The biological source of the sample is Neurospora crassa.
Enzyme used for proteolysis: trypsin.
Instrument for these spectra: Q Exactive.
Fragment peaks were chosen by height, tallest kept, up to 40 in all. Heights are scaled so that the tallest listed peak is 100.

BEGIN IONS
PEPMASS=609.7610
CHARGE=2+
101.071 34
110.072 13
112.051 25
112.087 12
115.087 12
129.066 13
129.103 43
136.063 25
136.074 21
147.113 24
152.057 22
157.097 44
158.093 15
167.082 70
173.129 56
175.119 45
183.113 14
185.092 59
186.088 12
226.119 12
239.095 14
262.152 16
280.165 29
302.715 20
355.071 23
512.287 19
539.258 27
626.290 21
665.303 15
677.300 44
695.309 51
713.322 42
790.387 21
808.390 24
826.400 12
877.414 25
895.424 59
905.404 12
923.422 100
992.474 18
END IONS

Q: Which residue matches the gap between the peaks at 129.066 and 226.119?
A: They sit 97.053 apart, and that matches proline (P) (residue mass 97.053).

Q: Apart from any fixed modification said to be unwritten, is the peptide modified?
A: Yes. Modification entry: phosphorylation on S4.

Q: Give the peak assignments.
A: y(1) +R = 175.119, y(2) +S = 262.152, y(4) +YN = 539.258, y(5) +S = 626.290, y(6) +S = 713.322, y(7) +L = 826.400, b(2) +GA = 129.066, b(3) +P = 226.119, y(1)-NH3 = 158.093, y(6)-H2O = 695.309, y(7)-H2O = 808.390, y(8)-H3PO4 = 895.424, y(9)-H3PO4 = 992.474, a(2) = 101.071, Imm-R-NH3 = 112.087, Imm-Y = 136.074

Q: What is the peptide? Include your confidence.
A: GAPS[Phospho]LSSYNSR
Est. probability: 0.95
Competing matches: GAPSLS[Phospho]SYNSR [0.05]
Positional isomers that this scan does not fully resolve.

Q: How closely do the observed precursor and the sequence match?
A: The m/z calculates to 609.7612, so the error is -0.3 ppm.

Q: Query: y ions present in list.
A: y1, y2, y4, y5, y6 and y7.